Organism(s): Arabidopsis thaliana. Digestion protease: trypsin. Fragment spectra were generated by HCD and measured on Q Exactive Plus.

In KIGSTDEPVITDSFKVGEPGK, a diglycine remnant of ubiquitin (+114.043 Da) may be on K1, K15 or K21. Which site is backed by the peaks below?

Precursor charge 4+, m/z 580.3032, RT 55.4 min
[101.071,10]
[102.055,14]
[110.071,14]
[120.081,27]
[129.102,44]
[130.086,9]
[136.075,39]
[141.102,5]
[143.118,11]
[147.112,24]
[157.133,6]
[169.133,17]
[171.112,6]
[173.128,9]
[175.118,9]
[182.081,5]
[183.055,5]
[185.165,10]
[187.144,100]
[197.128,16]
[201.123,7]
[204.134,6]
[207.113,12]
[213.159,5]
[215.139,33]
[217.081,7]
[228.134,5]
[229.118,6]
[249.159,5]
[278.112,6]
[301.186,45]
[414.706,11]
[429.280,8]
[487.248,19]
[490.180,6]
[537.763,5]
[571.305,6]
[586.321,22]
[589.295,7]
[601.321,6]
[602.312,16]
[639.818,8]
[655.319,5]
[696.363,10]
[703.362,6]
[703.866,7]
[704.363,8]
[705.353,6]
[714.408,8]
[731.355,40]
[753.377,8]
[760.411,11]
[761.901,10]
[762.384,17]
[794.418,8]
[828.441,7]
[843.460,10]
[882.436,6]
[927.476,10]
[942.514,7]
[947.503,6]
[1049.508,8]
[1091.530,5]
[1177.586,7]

The modification lies on K15, hence KIGSTDEPVITDSFK(gg)VGEPGK. K15 fits y1 at 147.112, y3 at 301.186 and y6 at 586.321; the alternative, K21, fails to. On the basis of b8++ at 414.706, b6 at 602.312 and b7 at 731.355, the site that fits is K15, not K1.

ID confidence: confident, 99%
Fragment assignments: imm E 102.055 | imm F 120.081 | y1-H2O 129.102 | y1-NH3 130.086 | b3-H2O++ 141.102 | y1 147.112 | y2 204.134 | y3 301.186 | b8++ 414.706 | y5 487.248 | b11++ 571.305 | y6 586.321 | y10++ 589.295 | b6 602.312 | y11++ 639.818 | y12++ 696.363 | a7 703.362 | b7 731.355 | y14++ 794.418 | b9 927.476 | b19-NH3++ 1049.508 | y10 1177.586